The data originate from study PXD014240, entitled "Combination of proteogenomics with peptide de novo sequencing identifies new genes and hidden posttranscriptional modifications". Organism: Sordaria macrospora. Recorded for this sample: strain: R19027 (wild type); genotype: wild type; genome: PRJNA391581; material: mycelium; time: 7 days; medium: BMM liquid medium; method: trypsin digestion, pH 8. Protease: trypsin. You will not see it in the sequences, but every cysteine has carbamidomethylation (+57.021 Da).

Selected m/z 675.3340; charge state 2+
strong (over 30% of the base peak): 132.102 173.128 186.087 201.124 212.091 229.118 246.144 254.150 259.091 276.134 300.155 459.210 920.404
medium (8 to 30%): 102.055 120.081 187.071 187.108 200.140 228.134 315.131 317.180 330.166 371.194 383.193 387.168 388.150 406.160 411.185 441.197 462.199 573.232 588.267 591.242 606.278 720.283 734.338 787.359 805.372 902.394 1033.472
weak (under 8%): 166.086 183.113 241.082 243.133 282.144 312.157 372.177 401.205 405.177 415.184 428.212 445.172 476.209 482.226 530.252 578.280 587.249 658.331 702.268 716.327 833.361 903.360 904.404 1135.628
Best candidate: SLEEFQADIANI (99%)
PTMs: none
Formula: C59H92N14O22
Monoisotopic mass: 1348.6511 Da
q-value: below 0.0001
Precursor neutral mass: 1348.653 Da
Fragment ions:
  102.06 Imm-E
  120.08 Imm-F
  132.10 y(1)
  173.13 a(2)
  183.11 b(2)-H2O
  186.09 int(AN)
  187.07 int(AD)
  201.12 b(2)
  228.13 y(2)-H2O
  229.12 y(2)-NH3
  241.08 int(EE-H2O)
  243.13 int(LE)
  246.14 y(2)
  259.09 int(EE)
  276.13 int(FQ)
  300.16 y(3)-NH3
  312.16 b(3)-H2O
  315.13 int(QAD)
  317.18 y(3)
  330.17 b(3)
  371.19 int(ADIA)
  372.18 int(LEE)
  387.17 int(EFQ-H2O)
  388.15 int(EEF-H2O)
  405.18 int(EFQ)
  406.16 int(EEF)
  428.21 int(QADI)
  441.20 b(4)-H2O
  459.21 b(4)
  462.20 int(FQAD)
  578.28 a(5)
  588.27 b(5)-H2O
  606.28 b(5)
  716.33 b(6)-H2O
  734.34 b(6)
  787.36 b(7)-H2O
  805.37 b(7)
  902.39 b(8)-H2O
  903.36 b(8)-NH3
  920.40 b(8)
  1033.47 b(9)